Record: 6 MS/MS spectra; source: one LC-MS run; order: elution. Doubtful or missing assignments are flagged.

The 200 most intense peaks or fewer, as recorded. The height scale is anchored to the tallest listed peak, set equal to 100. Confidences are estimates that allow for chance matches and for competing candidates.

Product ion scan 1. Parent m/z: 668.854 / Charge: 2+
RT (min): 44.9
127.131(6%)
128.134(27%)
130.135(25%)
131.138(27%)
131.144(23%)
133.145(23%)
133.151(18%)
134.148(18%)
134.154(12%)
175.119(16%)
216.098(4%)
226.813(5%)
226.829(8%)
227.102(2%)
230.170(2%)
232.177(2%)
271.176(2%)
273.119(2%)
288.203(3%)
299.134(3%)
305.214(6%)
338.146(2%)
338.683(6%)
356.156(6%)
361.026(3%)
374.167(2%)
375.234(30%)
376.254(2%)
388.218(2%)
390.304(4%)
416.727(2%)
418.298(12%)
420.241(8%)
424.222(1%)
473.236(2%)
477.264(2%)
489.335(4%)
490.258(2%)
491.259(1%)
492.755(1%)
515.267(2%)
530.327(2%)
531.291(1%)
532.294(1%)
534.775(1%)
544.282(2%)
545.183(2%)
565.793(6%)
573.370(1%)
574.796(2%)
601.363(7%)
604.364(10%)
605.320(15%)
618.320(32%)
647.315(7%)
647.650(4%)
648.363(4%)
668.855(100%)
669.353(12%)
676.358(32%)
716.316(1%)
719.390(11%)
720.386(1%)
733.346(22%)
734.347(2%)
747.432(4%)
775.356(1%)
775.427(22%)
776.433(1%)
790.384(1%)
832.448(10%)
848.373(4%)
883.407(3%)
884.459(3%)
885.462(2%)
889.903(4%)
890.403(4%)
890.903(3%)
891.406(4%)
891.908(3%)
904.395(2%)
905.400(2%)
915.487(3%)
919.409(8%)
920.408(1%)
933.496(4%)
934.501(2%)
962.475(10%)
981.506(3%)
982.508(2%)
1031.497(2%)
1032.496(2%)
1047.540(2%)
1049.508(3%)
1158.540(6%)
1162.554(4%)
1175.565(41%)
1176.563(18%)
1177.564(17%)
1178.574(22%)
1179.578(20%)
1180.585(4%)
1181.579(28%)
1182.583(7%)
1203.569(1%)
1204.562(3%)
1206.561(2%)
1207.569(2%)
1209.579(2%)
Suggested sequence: (+304.21)-IADDQN(+0.98)SLR
Match confidence: 99%
PTMs: a TMTpro tag on the N-terminus and deamidation on N6
Cleavages seen: 8 of 8
Ion assignments: {"668.855": "prec++", "618.320": "y5", "375.234": "y3", "128.134": "tag reporter", "131.138": "tag reporter", "130.135": "tag reporter", "133.145": "tag reporter", "131.144": "tag reporter", "733.346": "y6", "133.151": "tag reporter", "134.148": "tag reporter", "175.119": "y1", "134.154": "tag reporter", "418.298": "b1", "669.353": "prec++ iso1", "719.390": "b4", "962.475": "b6", "604.364": "b3", "919.409": "y8", "305.214": "tag ion", "127.131": "tag reporter", "390.304": "a1", "489.335": "b2", "848.373": "y7", "1049.508": "b7", "288.203": "y2", "271.176": "y2-NH3", "734.347": "y6 iso1", "473.236": "y4-NH3", "490.258": "y4", "1031.497": "b7-H2O", "920.408": "y8 iso1", "716.316": "y6-NH3"}

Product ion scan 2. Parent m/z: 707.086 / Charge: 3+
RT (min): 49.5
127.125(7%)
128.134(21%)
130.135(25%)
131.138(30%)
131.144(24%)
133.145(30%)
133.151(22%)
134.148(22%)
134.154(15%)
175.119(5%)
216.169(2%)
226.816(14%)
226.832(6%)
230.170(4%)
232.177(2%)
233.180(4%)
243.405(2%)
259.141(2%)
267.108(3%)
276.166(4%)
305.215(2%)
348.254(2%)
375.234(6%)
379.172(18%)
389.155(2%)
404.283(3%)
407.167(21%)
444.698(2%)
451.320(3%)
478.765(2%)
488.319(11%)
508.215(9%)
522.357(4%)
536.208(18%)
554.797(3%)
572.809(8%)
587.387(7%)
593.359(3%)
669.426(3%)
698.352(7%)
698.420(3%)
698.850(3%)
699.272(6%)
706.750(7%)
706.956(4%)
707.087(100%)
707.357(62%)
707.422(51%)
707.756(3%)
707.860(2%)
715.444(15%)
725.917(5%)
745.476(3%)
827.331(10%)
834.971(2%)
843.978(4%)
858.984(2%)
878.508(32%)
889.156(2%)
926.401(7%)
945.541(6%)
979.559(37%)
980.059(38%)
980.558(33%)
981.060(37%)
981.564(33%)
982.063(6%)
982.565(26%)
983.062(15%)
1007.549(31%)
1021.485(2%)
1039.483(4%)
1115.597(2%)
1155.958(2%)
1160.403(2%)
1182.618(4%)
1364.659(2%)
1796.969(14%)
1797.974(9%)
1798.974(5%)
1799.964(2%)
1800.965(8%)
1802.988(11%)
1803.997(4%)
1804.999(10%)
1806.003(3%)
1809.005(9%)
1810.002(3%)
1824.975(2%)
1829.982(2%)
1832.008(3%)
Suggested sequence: (+304.21)-VTK(+304.21)PEAGHFAK(+304.21), carrying a sodium ion in place of a proton (+21.982 Da) at an undetermined site
Match confidence: 40%
Other candidates: something unlisted (60%)
Ion assignments: {"707.087": "prec+++", "707.422": "prec+++ iso1", "131.138": "tag reporter", "133.145": "tag reporter", "130.135": "tag reporter", "131.144": "tag reporter", "134.148": "tag reporter", "133.151": "tag reporter", "128.134": "tag reporter", "134.154": "tag reporter", "127.125": "tag reporter", "725.917": "b8++", "1182.618": "y8", "522.357": "y2", "593.359": "b5++", "404.283": "b1", "669.426": "y3", "707.756": "prec+++ iso2", "451.320": "y1", "305.215": "tag ion", "834.971": "b10++"}

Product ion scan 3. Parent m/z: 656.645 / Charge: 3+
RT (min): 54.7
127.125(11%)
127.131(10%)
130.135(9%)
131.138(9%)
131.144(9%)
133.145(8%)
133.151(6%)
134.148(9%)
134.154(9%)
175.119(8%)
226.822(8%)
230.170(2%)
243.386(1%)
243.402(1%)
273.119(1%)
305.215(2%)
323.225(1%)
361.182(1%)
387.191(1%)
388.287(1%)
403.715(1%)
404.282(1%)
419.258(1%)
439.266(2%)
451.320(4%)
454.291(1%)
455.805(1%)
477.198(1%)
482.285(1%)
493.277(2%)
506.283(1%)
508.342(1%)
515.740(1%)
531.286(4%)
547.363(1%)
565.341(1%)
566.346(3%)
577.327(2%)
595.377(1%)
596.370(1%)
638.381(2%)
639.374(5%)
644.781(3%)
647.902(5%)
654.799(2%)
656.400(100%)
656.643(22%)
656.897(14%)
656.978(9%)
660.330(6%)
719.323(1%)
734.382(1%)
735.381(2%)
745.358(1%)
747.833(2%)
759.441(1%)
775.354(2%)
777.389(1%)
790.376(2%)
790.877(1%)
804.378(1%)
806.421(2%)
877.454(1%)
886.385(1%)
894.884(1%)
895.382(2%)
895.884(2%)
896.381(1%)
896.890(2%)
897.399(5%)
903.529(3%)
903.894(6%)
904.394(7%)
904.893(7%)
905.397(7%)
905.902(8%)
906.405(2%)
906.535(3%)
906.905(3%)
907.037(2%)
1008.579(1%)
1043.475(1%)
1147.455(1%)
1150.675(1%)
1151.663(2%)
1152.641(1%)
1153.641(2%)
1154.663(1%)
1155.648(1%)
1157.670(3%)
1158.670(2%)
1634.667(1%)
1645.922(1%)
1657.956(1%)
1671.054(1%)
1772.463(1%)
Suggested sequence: (+304.21)-NFD(-18.01)NMREDEGLADR
Match confidence: 85%
Other candidates: something unlisted (15%)
PTMs: a TMTpro tag on the N-terminus and dehydration on D3
Cleavages seen: 8 of 13
Ion assignments: {"656.643": "prec+++", "127.125": "tag reporter", "127.131": "tag reporter", "134.148": "tag reporter", "131.144": "tag reporter", "656.978": "prec+++ iso1", "131.138": "tag reporter", "134.154": "tag reporter", "130.135": "tag reporter", "133.145": "tag reporter", "175.119": "y1", "133.151": "tag reporter", "660.330": "y6", "897.399": "b13++", "531.286": "y5", "644.781": "y11-NH3++", "775.354": "y7", "305.215": "tag ion", "654.799": "b8++", "747.833": "b10++", "804.378": "b11++", "886.385": "y8-H2O", "719.323": "b9++", "419.258": "b1", "777.389": "b4", "273.119": "y2-NH3", "1043.475": "y9-NH3", "361.182": "y3"}

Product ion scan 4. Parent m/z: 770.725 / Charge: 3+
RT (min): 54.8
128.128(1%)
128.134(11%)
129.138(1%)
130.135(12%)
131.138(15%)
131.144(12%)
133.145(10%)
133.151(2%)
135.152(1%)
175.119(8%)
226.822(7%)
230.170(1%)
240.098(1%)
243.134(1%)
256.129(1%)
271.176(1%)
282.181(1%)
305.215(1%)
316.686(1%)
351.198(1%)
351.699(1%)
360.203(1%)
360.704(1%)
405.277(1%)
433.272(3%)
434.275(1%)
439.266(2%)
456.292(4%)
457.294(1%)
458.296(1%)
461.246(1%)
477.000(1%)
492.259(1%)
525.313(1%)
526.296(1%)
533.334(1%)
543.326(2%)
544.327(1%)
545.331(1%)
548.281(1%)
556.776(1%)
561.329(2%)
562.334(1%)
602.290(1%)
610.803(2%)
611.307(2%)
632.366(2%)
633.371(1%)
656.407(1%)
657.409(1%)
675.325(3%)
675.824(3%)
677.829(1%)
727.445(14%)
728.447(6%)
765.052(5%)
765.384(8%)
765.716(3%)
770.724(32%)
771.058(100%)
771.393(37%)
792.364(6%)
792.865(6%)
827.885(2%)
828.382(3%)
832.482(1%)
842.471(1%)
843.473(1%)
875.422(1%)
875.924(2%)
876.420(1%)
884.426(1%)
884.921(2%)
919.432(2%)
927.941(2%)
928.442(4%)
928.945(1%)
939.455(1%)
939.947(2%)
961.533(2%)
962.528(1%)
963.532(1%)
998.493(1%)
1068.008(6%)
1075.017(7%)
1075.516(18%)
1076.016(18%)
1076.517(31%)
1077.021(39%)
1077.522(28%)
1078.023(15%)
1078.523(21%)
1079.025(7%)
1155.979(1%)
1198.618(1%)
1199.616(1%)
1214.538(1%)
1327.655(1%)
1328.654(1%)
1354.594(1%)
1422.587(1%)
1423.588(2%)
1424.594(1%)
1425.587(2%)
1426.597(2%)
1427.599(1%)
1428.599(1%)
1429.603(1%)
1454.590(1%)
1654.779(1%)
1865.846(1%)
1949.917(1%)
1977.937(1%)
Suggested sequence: (+304.21)-QQASLEEQNNDALSPAIR and a sodium ion in place of a proton (+21.982 Da), position not fixed by the fragments
Match confidence: 90%
Ion assignments: {"770.724": "prec+++", "131.138": "tag reporter", "727.445": "y7", "130.135": "tag reporter", "131.144": "tag reporter", "128.134": "tag reporter", "133.145": "tag reporter", "765.384": "prec-NH3+++ iso1", "175.119": "y1", "728.447": "y7 iso1", "765.052": "prec-NH3+++", "456.292": "y4", "675.325": "y12++", "433.272": "b1", "675.824": "y12++ iso1", "765.716": "prec-NH3+++ iso2", "632.366": "b3", "561.329": "b2", "439.266": "y4-NH3", "875.924": "y16++ iso1", "961.533": "b6", "543.326": "y5", "133.151": "tag reporter", "656.407": "y6", "271.176": "y2-NH3", "1198.618": "y11", "843.473": "y8 iso1", "842.471": "y8", "544.327": "y5 iso1", "832.482": "b5", "457.294": "y4 iso1", "875.422": "y16++", "962.528": "b6 iso1", "305.215": "tag ion", "434.275": "b1 iso1", "876.420": "y16++ iso2", "939.455": "y17++", "963.532": "b6 iso2", "1199.616": "y11 iso1", "657.409": "y6 iso1", "129.138": "tag reporter", "545.331": "y5 iso2", "135.152": "tag reporter", "128.128": "tag reporter", "256.129": "int SPA", "633.371": "b3 iso1", "282.181": "int PAI", "562.334": "b2 iso1", "458.296": "y4 iso2", "405.277": "a1", "533.334": "a2", "526.296": "y5-NH3", "525.313": "y5-H2O"}

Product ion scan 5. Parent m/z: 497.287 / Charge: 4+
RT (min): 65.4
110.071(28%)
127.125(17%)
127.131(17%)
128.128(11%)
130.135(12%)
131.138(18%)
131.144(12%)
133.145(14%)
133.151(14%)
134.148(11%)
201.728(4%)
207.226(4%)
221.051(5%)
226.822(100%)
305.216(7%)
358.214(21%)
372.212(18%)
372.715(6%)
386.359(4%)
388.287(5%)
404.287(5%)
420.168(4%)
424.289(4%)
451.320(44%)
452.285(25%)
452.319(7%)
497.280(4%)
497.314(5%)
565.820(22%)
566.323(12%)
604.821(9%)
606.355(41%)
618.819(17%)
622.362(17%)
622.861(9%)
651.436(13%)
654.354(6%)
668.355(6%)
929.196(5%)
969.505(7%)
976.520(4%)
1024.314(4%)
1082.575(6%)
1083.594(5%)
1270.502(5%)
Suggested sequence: (+304.21)-FPGHLGAETVTVK(+304.21), carrying a sodium ion in place of a proton (+21.982 Da) at an undetermined site
Match confidence: 90%
From protein: Large ribosomal subunit protein uL3 (rplC, Q6MJ15)
Residues: 175-187
Ion assignments: {"451.320": "y1", "606.355": "b3", "110.071": "H immonium", "452.285": "b1", "565.820": "y8++", "131.138": "tag reporter", "372.212": "b4++", "622.362": "y9++", "618.819": "b9++", "127.131": "tag reporter", "127.125": "tag reporter", "133.145": "tag reporter", "133.151": "tag reporter", "651.436": "y3", "131.144": "tag reporter", "130.135": "tag reporter", "566.323": "y8++ iso1", "134.148": "tag reporter", "128.128": "tag reporter", "622.861": "y9++ iso1", "305.216": "tag ion", "452.319": "y1 iso1", "372.715": "b4++ iso1", "668.355": "b10++", "424.289": "a1"}

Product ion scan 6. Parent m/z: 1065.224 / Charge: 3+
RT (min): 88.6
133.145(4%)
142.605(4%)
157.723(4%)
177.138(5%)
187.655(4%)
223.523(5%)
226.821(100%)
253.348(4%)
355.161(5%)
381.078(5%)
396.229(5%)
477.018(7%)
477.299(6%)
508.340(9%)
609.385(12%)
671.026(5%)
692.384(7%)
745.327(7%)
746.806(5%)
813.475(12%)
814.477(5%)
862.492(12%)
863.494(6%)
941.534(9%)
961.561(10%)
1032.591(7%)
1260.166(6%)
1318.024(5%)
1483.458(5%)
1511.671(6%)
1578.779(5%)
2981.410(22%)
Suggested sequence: (+304.21)-ATSAGVAVAASN(+0.98)GTWDFELVQGFTGK(+304.21)
Match confidence: 90%
PTMs: a TMTpro tag on the N-terminus, deamidation on N12 and a TMTpro tag on K26
Cleavages seen: 9 of 25
From protein: Major outer membrane protein (Bd0427, Q6MQN4)
Residues: 150-175
Ion assignments: {"813.475": "y5", "609.385": "y3", "862.492": "b7", "961.561": "b8", "941.534": "y6", "508.340": "y2", "1032.591": "b9", "692.384": "b5", "863.494": "b7 iso1", "477.299": "b2", "814.477": "y5 iso1", "133.145": "tag reporter"}

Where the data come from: Digestion was done with trypsin. Data acquired on Orbitrap Fusion Lumos.